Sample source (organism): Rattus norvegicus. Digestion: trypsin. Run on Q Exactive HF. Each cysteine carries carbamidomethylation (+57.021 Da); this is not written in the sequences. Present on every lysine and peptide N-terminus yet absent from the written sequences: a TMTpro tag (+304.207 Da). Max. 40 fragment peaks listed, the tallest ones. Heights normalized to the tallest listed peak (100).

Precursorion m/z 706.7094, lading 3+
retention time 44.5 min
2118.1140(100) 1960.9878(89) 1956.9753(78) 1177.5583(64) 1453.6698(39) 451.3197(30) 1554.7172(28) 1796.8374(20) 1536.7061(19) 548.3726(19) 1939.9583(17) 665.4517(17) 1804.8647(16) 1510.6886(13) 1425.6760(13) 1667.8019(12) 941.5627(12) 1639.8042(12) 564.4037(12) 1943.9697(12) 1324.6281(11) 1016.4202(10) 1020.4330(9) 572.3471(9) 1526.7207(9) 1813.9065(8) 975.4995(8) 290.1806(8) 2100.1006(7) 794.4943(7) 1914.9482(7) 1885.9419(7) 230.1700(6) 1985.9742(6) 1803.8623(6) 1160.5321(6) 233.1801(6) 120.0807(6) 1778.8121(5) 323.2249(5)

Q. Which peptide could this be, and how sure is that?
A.
1. RQPCESDFETIK (prob. 99%)

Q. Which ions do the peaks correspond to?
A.
  2118.11 prec
  1177.56 b7
  1453.67 b9
  451.32 y1
  1554.72 b10
  1536.71 b10-18
  665.45 y3
  1425.68 a9
  1667.80 b11
  941.56 y5
  1639.80 y11-18
  564.40 y2
  1324.63 b8
  572.35 b2-17
  1526.72 a10
  975.50 b5
  794.49 y4
  1160.53 b7-17
  120.08 imm F

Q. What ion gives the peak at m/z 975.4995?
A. The peak at m/z 975.4995 is the ion b5, which here means the first 5 residues (RQPCE), charge 1+.

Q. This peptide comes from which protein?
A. non-specific serine/threonine protein kinase (Mast3, A0A8I6A5R8), residues 391 to 402.